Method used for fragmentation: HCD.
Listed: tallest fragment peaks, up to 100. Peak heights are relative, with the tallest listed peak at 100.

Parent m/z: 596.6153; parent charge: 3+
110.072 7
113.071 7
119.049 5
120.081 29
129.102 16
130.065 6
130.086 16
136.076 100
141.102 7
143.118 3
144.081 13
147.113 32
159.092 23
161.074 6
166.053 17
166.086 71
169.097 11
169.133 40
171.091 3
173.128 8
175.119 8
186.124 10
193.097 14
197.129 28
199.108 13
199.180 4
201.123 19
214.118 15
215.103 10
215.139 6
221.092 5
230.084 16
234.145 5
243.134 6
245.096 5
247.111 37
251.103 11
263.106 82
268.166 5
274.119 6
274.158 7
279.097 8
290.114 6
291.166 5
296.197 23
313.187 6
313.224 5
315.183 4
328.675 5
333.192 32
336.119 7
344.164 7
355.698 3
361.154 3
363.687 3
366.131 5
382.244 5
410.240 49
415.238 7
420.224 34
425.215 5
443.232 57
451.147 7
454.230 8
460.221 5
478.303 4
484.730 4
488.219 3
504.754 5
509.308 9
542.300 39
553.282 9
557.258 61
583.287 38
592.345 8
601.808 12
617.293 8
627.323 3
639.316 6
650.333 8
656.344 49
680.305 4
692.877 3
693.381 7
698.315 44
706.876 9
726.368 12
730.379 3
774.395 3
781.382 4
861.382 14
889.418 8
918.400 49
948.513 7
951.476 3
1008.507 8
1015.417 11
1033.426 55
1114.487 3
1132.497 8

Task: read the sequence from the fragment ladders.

In neutral form, the 3+ precursor at m/z 596.6153 has a mass of 1786.824 Da.

y series, reading in from the C-terminus, initial value water plus a proton (19.018):
y1 147.113: +128.095 = K
y2 333.192: +186.079 = W
y3 420.224: +87.032 = S
y4 583.287: +163.063 = Y
y5 698.315: +115.028 = D
y6 861.382: +163.067 = Y
y7 918.400: +57.018 = G
y8 1033.426: +115.026 = D
y9 1132.497: +99.071 = V
Going from the last y ion to the whole peptide (MH+): 655.33 = a stretch of undetermined residues

We read the b series from the N-terminus, starting from a proton (1.007):
b2 247.111: +246.104 = perhaps M(+15.99) + V (order unknown)
b3 344.164: +97.053 = P
b4 443.232: +99.068 = V
b5 542.300: +99.068 = V
b6 656.344: +114.044 = N

From these steps alone: [246.104 Da]PVVNVDGYDYSWK.

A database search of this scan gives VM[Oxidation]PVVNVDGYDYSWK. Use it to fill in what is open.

246.104 = VM[Oxidation] (calculated 246.104)
Calculated mass 1786.824 Da; observed 1786.824 Da.

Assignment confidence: secure, 99%
Ion assignments:
y1-H2O: 129.102
y1-NH3: 130.086
Imm-Y: 136.076
y1: 147.113
Imm-W: 159.092
PV-CO internal: 169.133
VN-CO internal: 186.124
GY-CO internal: 193.097
PV internal: 197.129
VN internal: 214.118
VD internal: 215.103
GY internal: 221.092
M[Oxidation]P internal: 245.096
b2: 247.111
YS internal: 251.103
SW internal: 274.119
YD internal: 279.097
PVV internal: 296.197
VVN internal: 313.187
y2-H2O: 315.183
y2: 333.192
DGY internal: 336.119
b3: 344.164
DYS internal: 366.131
PVVN internal: 410.240
a4: 415.238
y3: 420.224
b4: 443.232
DGYD internal: 451.147
b5-CH4SO: 478.303
PVVNV internal: 509.308
b5: 542.300
y4: 583.287
b6-CH4SO: 592.345
b6-NH3: 639.316
b6: 656.344
y5-H2O: 680.305
y5: 698.315
y6: 861.382
y7: 918.400
y8-H2O: 1015.417
y8: 1033.426
y9-H2O: 1114.487
y9: 1132.497